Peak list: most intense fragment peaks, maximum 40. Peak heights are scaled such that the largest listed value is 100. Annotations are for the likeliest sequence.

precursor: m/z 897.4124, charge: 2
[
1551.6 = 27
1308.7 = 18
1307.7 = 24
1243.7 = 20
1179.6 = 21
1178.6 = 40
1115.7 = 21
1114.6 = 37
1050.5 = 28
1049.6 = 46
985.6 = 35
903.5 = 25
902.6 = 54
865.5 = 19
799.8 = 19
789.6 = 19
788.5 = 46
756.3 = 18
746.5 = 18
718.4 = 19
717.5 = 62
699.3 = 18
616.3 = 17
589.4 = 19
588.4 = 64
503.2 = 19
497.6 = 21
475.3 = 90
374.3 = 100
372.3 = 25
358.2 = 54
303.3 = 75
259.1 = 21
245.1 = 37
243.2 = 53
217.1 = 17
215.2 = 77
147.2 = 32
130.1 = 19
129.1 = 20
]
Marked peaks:
147.2: y1
303.3: y2
374.3: y3
475.3: y4
588.4: y5
717.5: y6
788.5: y7
902.6: y8
1049.6: y9
1178.6: y10
1307.7: y11
1551.6: y13
243.2: b2
358.2: b3
616.3: b5
129.1: y1-H2O
215.2: a2
589.4: y5 isotope
718.4: y6 isotope
789.6: y7 isotope
903.5: y8 isotope
1050.5: y9 isotope
1179.6: y10 isotope
1308.7: y11 isotope
Best candidate: LEDEEEM(ox)NAELTAK(fo)K
How sure: highly likely
Other contenders: nothing close
Modifications: oxidation on M7 and formylation on K14; Chemical formula: C73H120N18O32S; Intensity explained: 74%; Backbone bonds with an ion: 13 of 14; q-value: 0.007; Observed mass: 1792.810 Da

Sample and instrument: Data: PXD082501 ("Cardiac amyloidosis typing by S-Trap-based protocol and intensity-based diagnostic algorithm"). Taxon: Homo sapiens. The study proposes an S-Trap-based microproteomics workflow on laser-capture microdissected Congo-red-positive areas of endomyocardial biopsies, with an intensity-based scoring algorithm for amyloid typing. Mass spectrometry typing was compared with immunohistochemistry and clinical data in patients with cardiac amyloidosis and inconclusive immunohistochemistry or atypical phenotype. Cleavage enzyme: trypsin. Data were collected with HCD fragmentation on Orbitrap Fusion. The fragment scans are low resolution (about ±0.5 m/z).